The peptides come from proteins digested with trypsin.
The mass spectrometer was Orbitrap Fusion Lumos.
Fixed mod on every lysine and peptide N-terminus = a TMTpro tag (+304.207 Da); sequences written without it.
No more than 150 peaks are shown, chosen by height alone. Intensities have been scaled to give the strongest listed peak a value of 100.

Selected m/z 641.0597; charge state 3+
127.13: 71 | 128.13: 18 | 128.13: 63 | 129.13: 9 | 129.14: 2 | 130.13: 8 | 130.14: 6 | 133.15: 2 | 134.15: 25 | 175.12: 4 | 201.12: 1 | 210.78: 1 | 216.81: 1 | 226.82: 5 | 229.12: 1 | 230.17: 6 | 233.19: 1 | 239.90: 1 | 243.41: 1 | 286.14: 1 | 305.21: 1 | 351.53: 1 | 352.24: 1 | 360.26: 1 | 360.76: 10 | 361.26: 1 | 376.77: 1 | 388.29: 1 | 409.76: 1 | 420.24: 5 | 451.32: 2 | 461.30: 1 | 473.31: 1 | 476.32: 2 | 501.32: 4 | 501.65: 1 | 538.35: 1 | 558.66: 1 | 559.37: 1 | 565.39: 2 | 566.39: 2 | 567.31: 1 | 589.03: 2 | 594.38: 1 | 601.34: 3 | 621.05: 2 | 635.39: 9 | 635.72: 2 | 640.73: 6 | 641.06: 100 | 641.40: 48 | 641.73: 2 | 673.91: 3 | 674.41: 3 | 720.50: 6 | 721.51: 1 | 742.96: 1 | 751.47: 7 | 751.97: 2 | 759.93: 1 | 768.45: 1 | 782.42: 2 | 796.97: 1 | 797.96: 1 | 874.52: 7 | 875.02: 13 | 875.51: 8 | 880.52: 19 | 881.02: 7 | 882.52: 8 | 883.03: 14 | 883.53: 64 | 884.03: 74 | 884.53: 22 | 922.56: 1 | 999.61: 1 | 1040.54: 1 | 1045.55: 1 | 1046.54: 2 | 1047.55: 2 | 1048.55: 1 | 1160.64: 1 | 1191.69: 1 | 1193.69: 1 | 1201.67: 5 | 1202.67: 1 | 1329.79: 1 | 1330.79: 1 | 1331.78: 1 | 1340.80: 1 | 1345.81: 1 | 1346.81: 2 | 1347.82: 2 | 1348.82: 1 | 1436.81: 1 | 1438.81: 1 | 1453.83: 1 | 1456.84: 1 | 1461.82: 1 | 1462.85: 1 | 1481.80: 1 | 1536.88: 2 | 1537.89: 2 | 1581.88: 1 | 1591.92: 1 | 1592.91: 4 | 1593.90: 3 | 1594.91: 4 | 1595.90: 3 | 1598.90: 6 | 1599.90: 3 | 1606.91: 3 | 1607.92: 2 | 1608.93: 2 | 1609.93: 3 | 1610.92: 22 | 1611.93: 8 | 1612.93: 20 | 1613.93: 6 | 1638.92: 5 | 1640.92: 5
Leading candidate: DFKSDIKR, probability 95%
PTMs: only the fixed ones; Molecular formula: C68[13C]21H148N16[15N]6O23; Bonds covered: 5 of 7; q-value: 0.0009; Neutral mass: 1920.157 Da
Fragment annotation: tag reporter at 127.13 | tag reporter at 128.13 | tag reporter at 128.13 | tag reporter at 129.13 | tag reporter at 129.14 | tag reporter at 130.13 | tag reporter at 130.14 | tag reporter at 133.15 | tag reporter at 134.15 | y1+ at 175.12 | tag ion at 305.21 | y3-NH3++ at 352.24 | y3++ at 360.76 | y3++ M+1 at 361.26 | y4-NH3++ at 409.76 | b1+ at 420.24 | y7+++ at 501.32 | y7+++ M+1 at 501.65 | b2+ at 567.31 | b5++ at 601.34 | precursor-NH3+++ at 635.39 | precursor-NH3+++ M+1 at 635.72 | precursor+++ at 641.06 | precursor+++ M+1 at 641.40 | precursor+++ M+2 at 641.73 | y3+ at 720.50 | y3+ M+1 at 721.51 | y7-NH3++ at 742.96 | y7++ at 751.47 | y7++ M+1 at 751.97 | y5+ at 922.56 | b3+ at 999.61 | b5+ at 1201.67 | b5+ M+1 at 1202.67